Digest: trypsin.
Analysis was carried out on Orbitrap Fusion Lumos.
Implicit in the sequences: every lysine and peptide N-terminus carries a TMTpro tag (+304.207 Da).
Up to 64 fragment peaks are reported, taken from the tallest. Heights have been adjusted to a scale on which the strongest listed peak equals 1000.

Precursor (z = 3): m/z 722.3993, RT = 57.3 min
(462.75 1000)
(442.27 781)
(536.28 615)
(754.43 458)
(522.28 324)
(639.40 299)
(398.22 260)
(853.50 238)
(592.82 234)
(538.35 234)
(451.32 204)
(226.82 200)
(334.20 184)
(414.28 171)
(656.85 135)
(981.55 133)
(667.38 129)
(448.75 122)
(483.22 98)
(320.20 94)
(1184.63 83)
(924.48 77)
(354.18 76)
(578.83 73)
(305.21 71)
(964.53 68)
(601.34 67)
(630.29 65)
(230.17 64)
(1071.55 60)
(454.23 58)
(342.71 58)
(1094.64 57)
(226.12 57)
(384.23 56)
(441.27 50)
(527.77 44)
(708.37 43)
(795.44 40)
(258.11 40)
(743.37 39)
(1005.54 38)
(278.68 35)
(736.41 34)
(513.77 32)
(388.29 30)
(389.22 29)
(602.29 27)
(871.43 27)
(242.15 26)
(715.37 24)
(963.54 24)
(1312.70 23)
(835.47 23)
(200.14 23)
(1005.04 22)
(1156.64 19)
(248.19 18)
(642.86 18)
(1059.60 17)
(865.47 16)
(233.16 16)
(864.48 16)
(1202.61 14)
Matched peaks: 451.32 (y1), 538.35 (y2), 639.40 (y3), 754.43 (y4), 853.50 (y5), 981.55 (y6), 1094.64 (y7), 442.27 (b1), 667.38 (b3), 334.20 (b3 2+), 795.44 (b4), 398.22 (b4 2+), 924.48 (b5), 462.75 (b5 2+), 1071.55 (b6), 536.28 (b6 2+), 1184.63 (b7), 592.82 (b7 2+), 1312.70 (b8), 656.85 (b8 2+), 736.41 (y4-H2O), 963.54 (y6-H2O), 964.53 (y6-NH3), 389.22 (b4-H2O 2+), 454.23 (b5-NH3 2+), 527.77 (b6-NH3 2+), 414.28 (a1), 1156.64 (a7), 226.12 (internal-PQ), 242.15 (internal-LQ), 258.11 (internal-QE), 354.18 (internal-PQQ), 483.22 (internal-PQQE), 630.29 (internal-PQQEF), 743.37 (internal-PQQEFL), 305.21 (tag ion)
Best match: HPQQEFLQVDTSK
Confidence: confident
Theoretical neutral mass: 2164.1774 Da
Bonds covered: 11 of 12
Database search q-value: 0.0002
Order not shown by the fragments: P2-Q3